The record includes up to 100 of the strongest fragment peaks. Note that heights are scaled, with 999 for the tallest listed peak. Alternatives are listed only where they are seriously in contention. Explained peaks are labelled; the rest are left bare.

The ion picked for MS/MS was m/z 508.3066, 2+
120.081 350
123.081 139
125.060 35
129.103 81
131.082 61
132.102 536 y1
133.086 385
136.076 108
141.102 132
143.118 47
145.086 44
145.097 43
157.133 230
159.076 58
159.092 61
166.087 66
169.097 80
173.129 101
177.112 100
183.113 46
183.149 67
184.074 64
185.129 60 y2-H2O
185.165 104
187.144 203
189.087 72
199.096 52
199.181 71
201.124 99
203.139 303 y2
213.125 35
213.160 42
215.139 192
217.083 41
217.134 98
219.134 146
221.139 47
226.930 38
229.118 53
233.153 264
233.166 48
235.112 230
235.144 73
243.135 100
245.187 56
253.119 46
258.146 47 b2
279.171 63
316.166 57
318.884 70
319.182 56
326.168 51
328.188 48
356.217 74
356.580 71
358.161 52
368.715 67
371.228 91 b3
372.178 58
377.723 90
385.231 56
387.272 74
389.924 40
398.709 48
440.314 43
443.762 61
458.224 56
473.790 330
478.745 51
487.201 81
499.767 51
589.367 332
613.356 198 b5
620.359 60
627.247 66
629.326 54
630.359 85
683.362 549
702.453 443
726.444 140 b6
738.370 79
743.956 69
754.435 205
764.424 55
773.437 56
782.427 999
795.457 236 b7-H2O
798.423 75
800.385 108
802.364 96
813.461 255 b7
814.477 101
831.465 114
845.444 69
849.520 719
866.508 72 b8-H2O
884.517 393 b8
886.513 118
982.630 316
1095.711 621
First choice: KEILELSAL
Est. probability: 99%
Bonds covered: 6 of 8; From protein: TBC1 domain family member 2B (TBC1D2B, Q9UPU7); Position in protein: 505-513; Protein's organism: Homo sapiens; Order taken from the database: K1-E2, L4-E5

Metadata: Sample organism: Homo sapiens. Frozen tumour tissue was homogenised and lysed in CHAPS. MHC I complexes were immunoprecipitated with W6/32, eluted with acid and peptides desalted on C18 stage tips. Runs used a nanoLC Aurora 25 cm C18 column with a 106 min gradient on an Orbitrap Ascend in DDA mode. Protease digestion: not performed. The data come from Orbitrap Ascend.